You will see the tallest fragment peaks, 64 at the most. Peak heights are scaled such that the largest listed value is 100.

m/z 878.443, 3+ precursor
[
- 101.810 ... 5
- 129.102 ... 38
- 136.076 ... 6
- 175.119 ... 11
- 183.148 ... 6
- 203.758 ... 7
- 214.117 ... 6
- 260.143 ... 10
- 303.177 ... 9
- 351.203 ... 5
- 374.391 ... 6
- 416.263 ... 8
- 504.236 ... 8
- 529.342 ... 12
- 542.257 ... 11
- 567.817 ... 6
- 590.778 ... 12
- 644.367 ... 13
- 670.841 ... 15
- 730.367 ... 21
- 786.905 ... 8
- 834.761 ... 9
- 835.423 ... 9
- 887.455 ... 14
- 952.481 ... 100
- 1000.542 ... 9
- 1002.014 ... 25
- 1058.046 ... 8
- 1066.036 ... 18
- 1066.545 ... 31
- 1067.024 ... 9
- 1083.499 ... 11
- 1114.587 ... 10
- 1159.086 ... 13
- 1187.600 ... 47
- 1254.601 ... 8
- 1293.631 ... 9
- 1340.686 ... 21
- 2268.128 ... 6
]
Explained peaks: -
Leading candidate: unassigned

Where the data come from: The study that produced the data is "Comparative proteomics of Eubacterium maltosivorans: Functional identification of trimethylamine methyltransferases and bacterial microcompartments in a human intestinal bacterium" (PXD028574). Species: Eubacterium maltosivorans. The sample: material: cells; medium: basal medium with 2.5 g/L peptone and 2.5 g/L yeast extract; time: late exponential phase. Protease used: trypsin. Peptides were fragmented with HCD and the spectra were recorded on Orbitrap Exploris 480.